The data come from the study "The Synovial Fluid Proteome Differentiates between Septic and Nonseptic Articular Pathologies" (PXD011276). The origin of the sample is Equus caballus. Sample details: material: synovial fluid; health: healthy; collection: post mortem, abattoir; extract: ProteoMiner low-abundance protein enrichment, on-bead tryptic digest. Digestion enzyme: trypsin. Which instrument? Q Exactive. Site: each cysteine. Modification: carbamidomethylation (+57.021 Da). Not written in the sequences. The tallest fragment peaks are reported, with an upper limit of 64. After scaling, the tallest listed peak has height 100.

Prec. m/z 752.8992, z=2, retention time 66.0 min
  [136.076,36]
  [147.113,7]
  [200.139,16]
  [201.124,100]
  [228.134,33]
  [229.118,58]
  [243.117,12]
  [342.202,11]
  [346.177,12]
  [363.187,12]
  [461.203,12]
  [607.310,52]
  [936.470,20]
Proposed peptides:
1. DLLNLSLEPFSEK	confident
Mass error: +1.2 ppm
Intensity explained: 84%
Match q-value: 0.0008
Order not fixed by the main ion series: D1-L2, N4-L5, S6-E8, P9-F10, S11-E12
Peaks accounted for: y1 147.11, y3 363.19, y5 607.31, y8 936.47, b2 229.12, b3 342.20, a2 201.12, LN-CO internal 200.14, LN internal 228.13, EPFS internal 461.20